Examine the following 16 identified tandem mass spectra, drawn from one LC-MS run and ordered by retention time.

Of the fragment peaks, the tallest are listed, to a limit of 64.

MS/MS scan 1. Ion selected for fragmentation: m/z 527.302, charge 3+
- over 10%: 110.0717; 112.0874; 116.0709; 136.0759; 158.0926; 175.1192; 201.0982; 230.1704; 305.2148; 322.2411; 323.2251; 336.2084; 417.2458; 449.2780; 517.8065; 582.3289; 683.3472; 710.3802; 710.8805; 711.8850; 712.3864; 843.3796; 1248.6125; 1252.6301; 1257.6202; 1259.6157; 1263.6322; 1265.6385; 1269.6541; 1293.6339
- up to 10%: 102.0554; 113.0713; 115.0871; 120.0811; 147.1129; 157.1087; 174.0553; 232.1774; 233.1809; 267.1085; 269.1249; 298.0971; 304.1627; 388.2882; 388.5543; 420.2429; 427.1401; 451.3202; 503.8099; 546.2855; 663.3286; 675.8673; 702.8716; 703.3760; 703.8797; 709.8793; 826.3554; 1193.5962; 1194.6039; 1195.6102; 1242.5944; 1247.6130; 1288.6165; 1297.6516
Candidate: (tmtpro)-K(tmtpro)C(cam)HEIER [firm]
Modified residues: a TMTpro tag on the N-terminus, a TMTpro tag on K1 and carbamidomethylation on C2; Matched intensity: 35%; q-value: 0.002
Interpreted peaks:
| m/z | ion |
|---|---|
| 175.1192 | y1 |
| 304.1627 | y2 |
| 417.2458 | y3 |
| 546.2855 | y4 |
| 683.3472 | y5 |
| 843.3796 | y6 |
| 449.2780 | b2^2+ |
| 517.8065 | b3^2+ |
| 582.3289 | b4^2+ |
| 157.1087 | y1-18 |
| 158.0926 | y1-17 |
| 826.3554 | y6-17 |
| 427.1401 | C(cam)HE internal |
| 102.0554 | imm. E |
| 110.0717 | imm. H |
| 112.0874 | imm. R-17 |
| 305.2148 | cleaved tag |

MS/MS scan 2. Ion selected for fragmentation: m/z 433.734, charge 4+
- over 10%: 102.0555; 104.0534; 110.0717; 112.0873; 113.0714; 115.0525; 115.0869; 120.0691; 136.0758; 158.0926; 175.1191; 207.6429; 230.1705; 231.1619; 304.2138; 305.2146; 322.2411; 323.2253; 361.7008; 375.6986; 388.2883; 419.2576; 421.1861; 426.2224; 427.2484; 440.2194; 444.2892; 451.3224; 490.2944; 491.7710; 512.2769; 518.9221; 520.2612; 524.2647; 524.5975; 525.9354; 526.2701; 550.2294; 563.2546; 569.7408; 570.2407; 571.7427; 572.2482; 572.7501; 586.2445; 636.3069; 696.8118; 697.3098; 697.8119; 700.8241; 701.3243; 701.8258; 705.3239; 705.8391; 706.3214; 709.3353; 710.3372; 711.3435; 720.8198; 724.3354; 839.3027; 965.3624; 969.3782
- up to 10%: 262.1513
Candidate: (tmtpro)-RC(cam)EEMDRK(tmtpro) [good]
Modified residues: a TMTpro tag on the N-terminus, carbamidomethylation on C2 and a TMTpro tag on K8; Matched intensity: 25%; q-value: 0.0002
Interpreted peaks:
| m/z | ion |
|---|---|
| 451.3224 | y1 |
| 304.2138 | y2^2+ |
| 427.2484 | y4^2+ |
| 491.7710 | y5^2+ |
| 636.3069 | y7^2+ |
| 231.1619 | b1^2+ |
| 375.6986 | b3^2+ |
| 440.2194 | b4^2+ |
| 563.2546 | b6^2+ |
| 102.0555 | imm. E |
| 104.0534 | imm. M |
| 112.0873 | imm. R-17 |
| 305.2146 | cleaved tag |

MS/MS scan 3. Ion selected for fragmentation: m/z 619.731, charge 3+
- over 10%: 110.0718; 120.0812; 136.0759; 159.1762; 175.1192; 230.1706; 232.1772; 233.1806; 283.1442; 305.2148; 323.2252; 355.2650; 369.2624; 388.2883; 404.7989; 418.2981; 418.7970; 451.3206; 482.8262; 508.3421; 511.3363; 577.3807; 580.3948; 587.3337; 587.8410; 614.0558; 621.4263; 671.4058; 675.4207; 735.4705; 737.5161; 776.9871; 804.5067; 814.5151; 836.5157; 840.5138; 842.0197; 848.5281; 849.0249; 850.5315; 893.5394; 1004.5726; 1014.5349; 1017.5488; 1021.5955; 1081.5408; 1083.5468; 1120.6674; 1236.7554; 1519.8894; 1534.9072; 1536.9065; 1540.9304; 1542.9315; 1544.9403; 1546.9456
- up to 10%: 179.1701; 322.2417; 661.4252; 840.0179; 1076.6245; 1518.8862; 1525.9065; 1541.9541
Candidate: (tmtpro)-K(tmtpro)VQGTNLGK(tmtpro) [firm]
Modified residues: a TMTpro tag on the N-terminus, a TMTpro tag on K1 and a TMTpro tag on K9; Matched intensity: 32%; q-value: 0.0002
Interpreted peaks:
| m/z | ion |
|---|---|
| 451.3206 | y1 |
| 508.3421 | y2 |
| 621.4263 | y3 |
| 735.4705 | y4 |
| 836.5157 | y5 |
| 893.5394 | y6 |
| 1021.5955 | y7 |
| 1120.6674 | y8 |
| 737.5161 | b1 |
| 369.2624 | b1^2+ |
| 418.7970 | b2^2+ |
| 482.8262 | b3^2+ |
| 511.3363 | b4^2+ |
| 1236.7554 | b6 |
| 675.4207 | b7^2+ |
| 1004.5726 | y7-17 |
| 614.0558 | precursor-17^3+ |
| 305.2148 | cleaved tag |

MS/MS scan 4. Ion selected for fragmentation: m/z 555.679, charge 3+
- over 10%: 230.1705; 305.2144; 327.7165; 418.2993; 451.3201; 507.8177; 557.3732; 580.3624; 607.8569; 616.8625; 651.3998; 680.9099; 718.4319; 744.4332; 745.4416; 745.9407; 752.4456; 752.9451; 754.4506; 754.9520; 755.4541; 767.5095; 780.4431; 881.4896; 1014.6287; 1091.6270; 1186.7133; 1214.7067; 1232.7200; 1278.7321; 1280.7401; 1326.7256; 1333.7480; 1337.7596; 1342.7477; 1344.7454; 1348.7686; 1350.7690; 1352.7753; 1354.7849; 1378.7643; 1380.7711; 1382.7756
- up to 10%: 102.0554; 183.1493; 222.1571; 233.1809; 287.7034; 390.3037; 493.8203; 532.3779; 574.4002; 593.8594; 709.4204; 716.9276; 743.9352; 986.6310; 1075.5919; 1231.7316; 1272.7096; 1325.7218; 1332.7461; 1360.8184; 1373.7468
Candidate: (tmtpro)-IRPLTEAEK(tmtpro) [firm]
Modified residues: a TMTpro tag on the N-terminus and a TMTpro tag on K9; Matched intensity: 26%; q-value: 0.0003
Interpreted peaks:
| m/z | ion |
|---|---|
| 451.3201 | y1 |
| 580.3624 | y2 |
| 651.3998 | y3 |
| 780.4431 | y4 |
| 881.4896 | y5 |
| 1091.6270 | y7 |
| 418.2993 | b1 |
| 574.4002 | b2 |
| 287.7034 | b2^2+ |
| 1014.6287 | b6 |
| 507.8177 | b6^2+ |
| 1214.7067 | b8 |
| 607.8569 | b8^2+ |
| 557.3732 | b2-17 |
| 327.7165 | b3-17^2+ |
| 767.5095 | b4-17 |
| 390.3037 | a1 |
| 986.6310 | a6 |
| 1186.7133 | a8 |
| 102.0554 | imm. E |
| 305.2144 | cleaved tag |

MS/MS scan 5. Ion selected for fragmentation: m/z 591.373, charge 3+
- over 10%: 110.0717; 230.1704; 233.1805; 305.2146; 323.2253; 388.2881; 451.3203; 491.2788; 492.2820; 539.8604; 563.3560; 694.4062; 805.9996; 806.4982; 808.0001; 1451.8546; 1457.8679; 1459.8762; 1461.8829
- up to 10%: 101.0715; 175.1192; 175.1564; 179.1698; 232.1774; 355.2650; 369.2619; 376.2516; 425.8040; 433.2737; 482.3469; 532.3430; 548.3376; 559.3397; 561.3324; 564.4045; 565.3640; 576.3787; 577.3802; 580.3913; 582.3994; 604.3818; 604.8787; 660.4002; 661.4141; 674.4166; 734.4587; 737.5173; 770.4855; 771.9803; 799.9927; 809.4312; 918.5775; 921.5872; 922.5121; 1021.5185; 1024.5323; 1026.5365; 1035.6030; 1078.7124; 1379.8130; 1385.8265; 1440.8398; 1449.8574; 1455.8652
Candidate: (tmtpro)-K(tmtpro)LLDENK(tmtpro) [good]
Modified residues: a TMTpro tag on the N-terminus, a TMTpro tag on K1 and a TMTpro tag on K7; Matched intensity: 20%; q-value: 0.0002
Interpreted peaks:
| m/z | ion |
|---|---|
| 451.3203 | y1 |
| 565.3640 | y2 |
| 694.4062 | y3 |
| 809.4312 | y4 |
| 922.5121 | y5 |
| 1035.6030 | y6 |
| 737.5173 | b1 |
| 369.2619 | b1^2+ |
| 425.8040 | b2^2+ |
| 482.3469 | b3^2+ |
| 1078.7124 | b4 |
| 539.8604 | b4^2+ |
| 604.3818 | b5^2+ |
| 548.3376 | y2-17 |
| 305.2146 | cleaved tag |
| 604.8787 | b5^2+ iso1 |

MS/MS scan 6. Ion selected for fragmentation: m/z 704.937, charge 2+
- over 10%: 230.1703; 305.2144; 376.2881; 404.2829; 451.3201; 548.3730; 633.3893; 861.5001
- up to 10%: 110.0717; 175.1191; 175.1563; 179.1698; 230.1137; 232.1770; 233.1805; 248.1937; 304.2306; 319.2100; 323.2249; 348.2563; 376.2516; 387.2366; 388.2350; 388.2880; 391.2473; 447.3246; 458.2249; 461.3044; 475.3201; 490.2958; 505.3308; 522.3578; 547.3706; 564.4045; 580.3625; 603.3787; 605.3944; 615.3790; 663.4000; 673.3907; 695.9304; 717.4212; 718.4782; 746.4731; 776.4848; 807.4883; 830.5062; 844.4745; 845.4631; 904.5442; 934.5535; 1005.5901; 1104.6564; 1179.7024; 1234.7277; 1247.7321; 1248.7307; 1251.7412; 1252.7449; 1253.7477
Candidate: (tmtpro)-VTQLDPK(tmtpro) [firm]
Modified residues: a TMTpro tag on the N-terminus and a TMTpro tag on K7; Matched intensity: 70%; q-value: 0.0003
Interpreted peaks:
| m/z | ion |
|---|---|
| 451.3201 | y1 |
| 548.3730 | y2 |
| 663.4000 | y3 |
| 776.4848 | y4 |
| 904.5442 | y5 |
| 1005.5901 | y6 |
| 404.2829 | b1 |
| 505.3308 | b2 |
| 633.3893 | b3 |
| 746.4731 | b4 |
| 861.5001 | b5 |
| 615.3790 | b3-18 |
| 844.4745 | b5-17 |
| 376.2881 | a1 |
| 605.3944 | a3 |
| 718.4782 | a4 |
| 695.9304 | precursor-18^2+ |
| 230.1137 | TQ internal |
| 458.2249 | TQLD internal |
| 305.2144 | cleaved tag |

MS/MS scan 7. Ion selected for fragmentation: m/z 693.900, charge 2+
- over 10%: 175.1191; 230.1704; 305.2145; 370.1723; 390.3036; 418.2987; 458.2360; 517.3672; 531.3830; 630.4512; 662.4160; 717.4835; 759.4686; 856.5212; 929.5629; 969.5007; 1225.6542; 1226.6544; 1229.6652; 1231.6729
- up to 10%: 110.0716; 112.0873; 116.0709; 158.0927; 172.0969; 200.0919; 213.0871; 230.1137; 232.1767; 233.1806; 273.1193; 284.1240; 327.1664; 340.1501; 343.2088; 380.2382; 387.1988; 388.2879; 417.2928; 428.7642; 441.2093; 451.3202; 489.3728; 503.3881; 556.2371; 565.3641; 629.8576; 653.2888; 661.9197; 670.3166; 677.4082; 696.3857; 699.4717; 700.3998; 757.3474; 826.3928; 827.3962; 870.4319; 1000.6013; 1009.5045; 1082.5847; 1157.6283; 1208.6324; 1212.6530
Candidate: (tmtpro)-LVLSPDAPDR [firm]
Modified residues: a TMTpro tag on the N-terminus; Matched intensity: 57%; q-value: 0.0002
Interpreted peaks:
| m/z | ion |
|---|---|
| 175.1191 | y1 |
| 387.1988 | y3 |
| 458.2360 | y4 |
| 670.3166 | y6 |
| 757.3474 | y7 |
| 870.4319 | y8 |
| 969.5007 | y9 |
| 418.2987 | b1 |
| 517.3672 | b2 |
| 630.4512 | b3 |
| 717.4835 | b4 |
| 929.5629 | b6 |
| 1000.6013 | b7 |
| 158.0927 | y1-17 |
| 273.1193 | y2-17 |
| 370.1723 | y3-17 |
| 441.2093 | y4-17 |
| 556.2371 | y5-17 |
| 653.2888 | y6-17 |
| 699.4717 | b4-18 |
| 390.3036 | a1 |
| 489.3728 | a2 |
| 213.0871 | PD internal |
| 284.1240 | PDA internal |
| 112.0873 | imm. R-17 |
| 305.2145 | cleaved tag |

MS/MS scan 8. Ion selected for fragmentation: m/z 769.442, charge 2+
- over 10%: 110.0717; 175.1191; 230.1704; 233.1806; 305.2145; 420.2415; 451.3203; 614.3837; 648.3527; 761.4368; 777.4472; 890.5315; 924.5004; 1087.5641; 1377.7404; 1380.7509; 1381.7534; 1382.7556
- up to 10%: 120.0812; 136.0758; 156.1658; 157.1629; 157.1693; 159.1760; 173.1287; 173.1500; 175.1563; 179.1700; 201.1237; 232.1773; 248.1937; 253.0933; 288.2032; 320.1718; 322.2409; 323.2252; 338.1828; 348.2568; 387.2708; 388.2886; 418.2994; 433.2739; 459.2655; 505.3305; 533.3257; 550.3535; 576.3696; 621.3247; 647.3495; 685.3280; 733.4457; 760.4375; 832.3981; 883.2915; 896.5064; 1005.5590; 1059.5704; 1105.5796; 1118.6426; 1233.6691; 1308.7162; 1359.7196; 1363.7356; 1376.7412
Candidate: (tmtpro)-DLDIYYK(tmtpro) [firm]
Modified residues: a TMTpro tag on the N-terminus and a TMTpro tag on K7; Matched intensity: 62%; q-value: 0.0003
Interpreted peaks:
| m/z | ion |
|---|---|
| 451.3203 | y1 |
| 614.3837 | y2 |
| 777.4472 | y3 |
| 890.5315 | y4 |
| 1005.5590 | y5 |
| 1118.6426 | y6 |
| 420.2415 | b1 |
| 533.3257 | b2 |
| 648.3527 | b3 |
| 761.4368 | b4 |
| 924.5004 | b5 |
| 1087.5641 | b6 |
| 505.3305 | a2 |
| 733.4457 | a4 |
| 896.5064 | a5 |
| 1059.5704 | a6 |
| 760.4375 | precursor-18^2+ |
| 136.0758 | imm. Y |
| 305.2145 | cleaved tag |

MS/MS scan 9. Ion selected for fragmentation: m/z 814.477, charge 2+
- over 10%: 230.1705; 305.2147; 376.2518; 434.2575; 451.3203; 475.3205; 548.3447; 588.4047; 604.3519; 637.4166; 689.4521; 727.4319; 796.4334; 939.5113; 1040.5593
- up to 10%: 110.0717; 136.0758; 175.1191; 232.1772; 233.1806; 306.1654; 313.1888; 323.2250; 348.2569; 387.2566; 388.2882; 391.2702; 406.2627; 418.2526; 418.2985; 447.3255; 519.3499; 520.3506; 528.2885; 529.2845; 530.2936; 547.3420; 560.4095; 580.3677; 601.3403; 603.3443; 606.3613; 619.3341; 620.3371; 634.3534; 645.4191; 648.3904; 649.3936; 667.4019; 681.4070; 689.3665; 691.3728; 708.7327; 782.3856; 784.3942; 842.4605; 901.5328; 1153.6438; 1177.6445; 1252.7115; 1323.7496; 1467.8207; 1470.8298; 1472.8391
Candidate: (tmtpro)-AVITPDFEK(tmtpro) [good]
Modified residues: a TMTpro tag on the N-terminus and a TMTpro tag on K9; Matched intensity: 40%; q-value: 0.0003
Interpreted peaks:
| m/z | ion |
|---|---|
| 451.3203 | y1 |
| 580.3677 | y2 |
| 727.4319 | y3 |
| 842.4605 | y4 |
| 939.5113 | y5 |
| 1040.5593 | y6 |
| 1153.6438 | y7 |
| 1252.7115 | y8 |
| 376.2518 | b1 |
| 475.3205 | b2 |
| 588.4047 | b3 |
| 689.4521 | b4 |
| 901.5328 | b6 |
| 1177.6445 | b8 |
| 348.2569 | a1 |
| 447.3255 | a2 |
| 560.4095 | a3 |
| 305.2147 | cleaved tag |

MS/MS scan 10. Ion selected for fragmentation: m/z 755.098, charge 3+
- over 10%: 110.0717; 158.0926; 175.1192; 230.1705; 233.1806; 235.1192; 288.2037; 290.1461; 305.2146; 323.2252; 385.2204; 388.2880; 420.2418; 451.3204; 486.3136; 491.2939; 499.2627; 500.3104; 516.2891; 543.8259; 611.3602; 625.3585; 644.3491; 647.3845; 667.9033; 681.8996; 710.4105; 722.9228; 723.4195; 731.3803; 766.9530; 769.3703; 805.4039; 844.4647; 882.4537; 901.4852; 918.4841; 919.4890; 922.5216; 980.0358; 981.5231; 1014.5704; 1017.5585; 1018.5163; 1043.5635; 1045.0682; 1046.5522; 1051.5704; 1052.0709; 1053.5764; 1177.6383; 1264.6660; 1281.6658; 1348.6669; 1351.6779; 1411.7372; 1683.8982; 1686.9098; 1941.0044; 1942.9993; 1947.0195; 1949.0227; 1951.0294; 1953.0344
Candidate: (tmtpro)-DK(tmtpro)FSYIGLSQNNLR [firm]
Modified residues: a TMTpro tag on the N-terminus and a TMTpro tag on K2; Matched intensity: 43%; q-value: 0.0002
Interpreted peaks:
| m/z | ion |
|---|---|
| 175.1192 | y1 |
| 288.2037 | y2 |
| 516.2891 | y4 |
| 644.3491 | y5 |
| 731.3803 | y6 |
| 844.4647 | y7 |
| 901.4852 | y8 |
| 1014.5704 | y9 |
| 1177.6383 | y10 |
| 1264.6660 | y11 |
| 1411.7372 | y12 |
| 922.5216 | y13^2+ |
| 420.2418 | b1 |
| 500.3104 | b3^2+ |
| 543.8259 | b4^2+ |
| 625.3585 | b5^2+ |
| 681.8996 | b6^2+ |
| 710.4105 | b7^2+ |
| 766.9530 | b8^2+ |
| 158.0926 | y1-17 |
| 385.2204 | y3-17 |
| 499.2627 | y4-17 |
| 980.0358 | b12-17^2+ |
| 305.2146 | cleaved tag |

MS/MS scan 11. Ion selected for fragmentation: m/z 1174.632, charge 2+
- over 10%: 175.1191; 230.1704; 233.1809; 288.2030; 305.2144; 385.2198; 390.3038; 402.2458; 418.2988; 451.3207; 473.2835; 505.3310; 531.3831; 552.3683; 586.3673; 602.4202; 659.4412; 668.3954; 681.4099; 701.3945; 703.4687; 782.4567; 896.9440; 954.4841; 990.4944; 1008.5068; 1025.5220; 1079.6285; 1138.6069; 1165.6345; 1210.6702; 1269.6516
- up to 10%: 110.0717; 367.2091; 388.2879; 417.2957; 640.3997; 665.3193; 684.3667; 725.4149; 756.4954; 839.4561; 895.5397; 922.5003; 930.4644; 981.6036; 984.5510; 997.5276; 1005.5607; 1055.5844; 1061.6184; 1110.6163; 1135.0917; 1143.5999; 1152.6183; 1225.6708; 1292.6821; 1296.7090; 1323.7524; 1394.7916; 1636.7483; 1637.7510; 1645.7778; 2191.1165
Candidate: (tmtpro)-ISYGNDALMPSLTETK(tmtpro) [good]
Modified residues: a TMTpro tag on the N-terminus and a TMTpro tag on K16; Matched intensity: 52%; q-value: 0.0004
Interpreted peaks:
| m/z | ion |
|---|---|
| 451.3207 | y1 |
| 552.3683 | y2 |
| 681.4099 | y3 |
| 782.4567 | y4 |
| 895.5397 | y5 |
| 1079.6285 | y7 |
| 1210.6702 | y8 |
| 1323.7524 | y9 |
| 1394.7916 | y10 |
| 418.2988 | b1 |
| 505.3310 | b2 |
| 668.3954 | b3 |
| 725.4149 | b4 |
| 839.4561 | b5 |
| 954.4841 | b6 |
| 1025.5220 | b7 |
| 1138.6069 | b8 |
| 1269.6516 | b9 |
| 1061.6184 | y7-18 |
| 390.3038 | a1 |
| 640.3997 | a3 |
| 997.5276 | a7 |
| 1110.6163 | a8 |
| 1165.6345 | precursor-18^2+ |
| 305.2144 | cleaved tag |

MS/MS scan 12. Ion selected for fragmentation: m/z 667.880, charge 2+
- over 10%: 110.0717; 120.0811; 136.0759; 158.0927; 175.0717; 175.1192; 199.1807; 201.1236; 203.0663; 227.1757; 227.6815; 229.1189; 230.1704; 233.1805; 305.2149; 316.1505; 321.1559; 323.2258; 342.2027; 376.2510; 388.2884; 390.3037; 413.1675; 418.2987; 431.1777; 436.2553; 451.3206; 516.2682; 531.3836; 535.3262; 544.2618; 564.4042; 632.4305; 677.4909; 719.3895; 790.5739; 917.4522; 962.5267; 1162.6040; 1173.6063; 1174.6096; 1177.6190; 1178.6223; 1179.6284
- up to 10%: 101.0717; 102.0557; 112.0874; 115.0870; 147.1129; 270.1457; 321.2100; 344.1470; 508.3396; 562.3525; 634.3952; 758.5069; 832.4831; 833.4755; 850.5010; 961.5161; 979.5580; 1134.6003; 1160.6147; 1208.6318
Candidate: (tmtpro)-LLTMSFYR [firm]
Modified residues: a TMTpro tag on the N-terminus; Matched intensity: 23%; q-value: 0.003
Interpreted peaks:
| m/z | ion |
|---|---|
| 175.1192 | y1 |
| 917.4522 | y7 |
| 418.2987 | b1 |
| 531.3836 | b2 |
| 632.4305 | b3 |
| 850.5010 | b5 |
| 158.0927 | y1-17 |
| 321.1559 | y2-17 |
| 832.4831 | b5-18 |
| 979.5580 | b6-18 |
| 390.3037 | a1 |
| 112.0874 | imm. R-17 |
| 120.0811 | imm. F |
| 136.0759 | imm. Y |
| 305.2149 | cleaved tag |

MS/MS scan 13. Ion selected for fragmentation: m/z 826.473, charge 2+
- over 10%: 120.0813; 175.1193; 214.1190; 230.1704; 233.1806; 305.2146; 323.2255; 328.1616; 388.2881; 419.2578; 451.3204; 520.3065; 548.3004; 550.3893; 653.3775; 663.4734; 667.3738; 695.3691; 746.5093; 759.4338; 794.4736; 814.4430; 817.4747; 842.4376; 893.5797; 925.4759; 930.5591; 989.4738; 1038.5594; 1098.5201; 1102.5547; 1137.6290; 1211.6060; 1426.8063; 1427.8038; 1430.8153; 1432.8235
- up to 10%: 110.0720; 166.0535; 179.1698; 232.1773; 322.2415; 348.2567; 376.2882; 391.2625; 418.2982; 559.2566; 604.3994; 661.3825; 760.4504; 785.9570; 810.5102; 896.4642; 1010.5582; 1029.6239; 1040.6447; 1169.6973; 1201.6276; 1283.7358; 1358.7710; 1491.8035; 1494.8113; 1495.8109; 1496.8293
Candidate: (tmtpro)-NEFFM(ox)LVK(tmtpro) [firm]
Modified residues: a TMTpro tag on the N-terminus, oxidation on M5 and a TMTpro tag on K8; Matched intensity: 62%; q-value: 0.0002
Interpreted peaks:
| m/z | ion |
|---|---|
| 451.3204 | y1 |
| 550.3893 | y2 |
| 663.4734 | y3 |
| 810.5102 | y4 |
| 419.2578 | b1 |
| 548.3004 | b2 |
| 695.3691 | b3 |
| 842.4376 | b4 |
| 989.4738 | b5 |
| 1102.5547 | b6 |
| 1201.6276 | b7 |
| 746.5093 | y4-64 |
| 893.5797 | y5-64 |
| 1040.6447 | y6-64 |
| 1169.6973 | y7-64 |
| 925.4759 | b5-64 |
| 1038.5594 | b6-64 |
| 1137.6290 | b7-64 |
| 391.2625 | a1 |
| 520.3065 | a2 |
| 667.3738 | a3 |
| 814.4430 | a4 |
| 794.4736 | precursor-64^2+ |
| 817.4747 | precursor-18^2+ |
| 120.0813 | imm. F |
| 305.2146 | cleaved tag |

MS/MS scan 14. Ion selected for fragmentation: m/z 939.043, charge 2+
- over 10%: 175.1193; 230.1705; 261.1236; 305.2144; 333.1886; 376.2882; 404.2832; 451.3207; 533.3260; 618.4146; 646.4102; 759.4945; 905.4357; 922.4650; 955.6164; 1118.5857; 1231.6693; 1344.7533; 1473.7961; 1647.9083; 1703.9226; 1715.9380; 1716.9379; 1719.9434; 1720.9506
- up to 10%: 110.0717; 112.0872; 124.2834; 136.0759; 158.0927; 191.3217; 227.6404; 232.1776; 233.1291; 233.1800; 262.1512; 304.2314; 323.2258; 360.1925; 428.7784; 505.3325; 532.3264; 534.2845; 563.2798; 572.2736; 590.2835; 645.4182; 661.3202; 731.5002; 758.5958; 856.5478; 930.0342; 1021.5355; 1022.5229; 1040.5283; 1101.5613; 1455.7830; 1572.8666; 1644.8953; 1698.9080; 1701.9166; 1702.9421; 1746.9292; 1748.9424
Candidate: (tmtpro)-VEILPVPYVTEASR [firm]
Modified residues: a TMTpro tag on the N-terminus; Matched intensity: 68%; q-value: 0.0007
Interpreted peaks:
| m/z | ion |
|---|---|
| 175.1193 | y1 |
| 262.1512 | y2 |
| 333.1886 | y3 |
| 563.2798 | y5 |
| 922.4650 | y8 |
| 1021.5355 | y9 |
| 1118.5857 | y10 |
| 1231.6693 | y11 |
| 1344.7533 | y12 |
| 1473.7961 | y13 |
| 404.2832 | b1 |
| 533.3260 | b2 |
| 646.4102 | b3 |
| 759.4945 | b4 |
| 856.5478 | b5 |
| 955.6164 | b6 |
| 158.0927 | y1-17 |
| 905.4357 | y8-17 |
| 1101.5613 | y10-17 |
| 1455.7830 | y13-18 |
| 376.2882 | a1 |
| 505.3325 | a2 |
| 618.4146 | a3 |
| 731.5002 | a4 |
| 930.0342 | precursor-18^2+ |
| 233.1291 | PY-28 internal |
| 261.1236 | PY internal |
| 360.1925 | VPY internal |
| 590.2835 | PYVTE internal |
| 661.3202 | PYVTEA internal |
| 112.0872 | imm. R-17 |
| 136.0759 | imm. Y |
| 305.2144 | cleaved tag |

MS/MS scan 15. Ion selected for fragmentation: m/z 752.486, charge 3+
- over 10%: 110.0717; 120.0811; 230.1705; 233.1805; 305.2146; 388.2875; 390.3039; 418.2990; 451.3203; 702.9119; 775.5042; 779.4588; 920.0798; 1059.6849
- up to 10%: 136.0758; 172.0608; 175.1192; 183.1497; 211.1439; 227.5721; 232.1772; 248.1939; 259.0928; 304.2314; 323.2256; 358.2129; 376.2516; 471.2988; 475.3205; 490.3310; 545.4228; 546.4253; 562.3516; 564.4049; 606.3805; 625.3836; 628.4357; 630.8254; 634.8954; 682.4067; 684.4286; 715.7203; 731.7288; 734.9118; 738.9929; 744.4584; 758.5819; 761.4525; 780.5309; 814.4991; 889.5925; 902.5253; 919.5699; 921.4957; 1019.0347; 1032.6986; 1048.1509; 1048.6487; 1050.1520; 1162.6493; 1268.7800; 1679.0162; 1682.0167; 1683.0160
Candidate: (tmtpro)-IPLFLVGK(tmtpro)PGSSK(tmtpro) [firm]
Modified residues: a TMTpro tag on the N-terminus, a TMTpro tag on K8 and a TMTpro tag on K13; Matched intensity: 58%; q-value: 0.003
Interpreted peaks:
| m/z | ion |
|---|---|
| 451.3203 | y1 |
| 625.3836 | y3 |
| 682.4067 | y4 |
| 779.4588 | y5 |
| 606.3805 | y6^2+ |
| 1268.7800 | y7 |
| 634.8954 | y7^2+ |
| 684.4286 | y8^2+ |
| 814.4991 | y10^2+ |
| 919.5699 | y12^2+ |
| 418.2990 | b1 |
| 628.4357 | b3 |
| 775.5042 | b4 |
| 738.9929 | b8^2+ |
| 761.4525 | y5-18 |
| 390.3039 | a1 |
| 183.1497 | PL-28 internal |
| 211.1439 | PL internal |
| 358.2129 | PLF internal |
| 471.2988 | PLFL internal |
| 490.3310 | GK(tmtpro) internal |
| 120.0811 | imm. F |
| 305.2146 | cleaved tag |
| 920.0798 | y12^2+ iso1 |

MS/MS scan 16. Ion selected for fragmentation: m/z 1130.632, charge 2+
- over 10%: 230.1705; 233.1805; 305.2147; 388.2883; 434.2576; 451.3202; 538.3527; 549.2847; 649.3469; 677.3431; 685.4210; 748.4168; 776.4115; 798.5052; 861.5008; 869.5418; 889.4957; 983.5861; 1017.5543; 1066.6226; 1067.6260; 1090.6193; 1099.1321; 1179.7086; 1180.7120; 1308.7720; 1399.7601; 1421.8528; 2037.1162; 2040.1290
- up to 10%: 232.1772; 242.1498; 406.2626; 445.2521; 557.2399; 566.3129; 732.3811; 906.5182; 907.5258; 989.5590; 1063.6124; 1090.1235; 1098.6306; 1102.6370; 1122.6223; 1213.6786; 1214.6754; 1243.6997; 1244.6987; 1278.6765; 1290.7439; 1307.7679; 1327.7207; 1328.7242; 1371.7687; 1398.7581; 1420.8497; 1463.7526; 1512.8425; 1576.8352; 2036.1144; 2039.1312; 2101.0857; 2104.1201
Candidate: (tmtpro)-EDQVIQLM(ox)NAIFSK(tmtpro) [firm]
Modified residues: a TMTpro tag on the N-terminus, oxidation on M8 and a TMTpro tag on K14; Matched intensity: 78%; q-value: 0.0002
Interpreted peaks:
| m/z | ion |
|---|---|
| 451.3202 | y1 |
| 538.3527 | y2 |
| 685.4210 | y3 |
| 798.5052 | y4 |
| 869.5418 | y5 |
| 983.5861 | y6 |
| 1243.6997 | y8 |
| 1371.7687 | y9 |
| 434.2576 | b1 |
| 549.2847 | b2 |
| 677.3431 | b3 |
| 776.4115 | b4 |
| 889.4957 | b5 |
| 1017.5543 | b6 |
| 1066.6226 | y7-64 |
| 1179.7086 | y8-64 |
| 1307.7679 | y9-64 |
| 1420.8497 | y10-64 |
| 1213.6786 | b8-64 |
| 1327.7207 | b9-64 |
| 1398.7581 | b10-64 |
| 406.2626 | a1 |
| 649.3469 | a3 |
| 748.4168 | a4 |
| 861.5008 | a5 |
| 989.5590 | a6 |
| 1098.6306 | precursor-64^2+ |
| 242.1498 | IQ internal |
| 305.2147 | cleaved tag |
| 1067.6260 | y7-64 iso1 |
| 1180.7120 | y8-64 iso1 |
| 1214.6754 | b8-64 iso1 |
| 1244.6987 | y8 iso1 |
| 1308.7720 | y9-64 iso1 |
| 1328.7242 | b9-64 iso1 |
| 1399.7601 | b10-64 iso1 |
| 1421.8528 | y10-64 iso1 |

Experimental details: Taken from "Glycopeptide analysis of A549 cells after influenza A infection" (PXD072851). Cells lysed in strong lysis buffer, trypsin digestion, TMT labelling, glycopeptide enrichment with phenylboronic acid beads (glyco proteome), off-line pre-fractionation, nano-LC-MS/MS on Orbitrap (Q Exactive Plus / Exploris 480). The sample: organism: Homo sapiens; influenza A virus; strain: A549; material: cells; fraction: F14. The digest was prepared with trypsin. The data were collected using HCD fragmentation.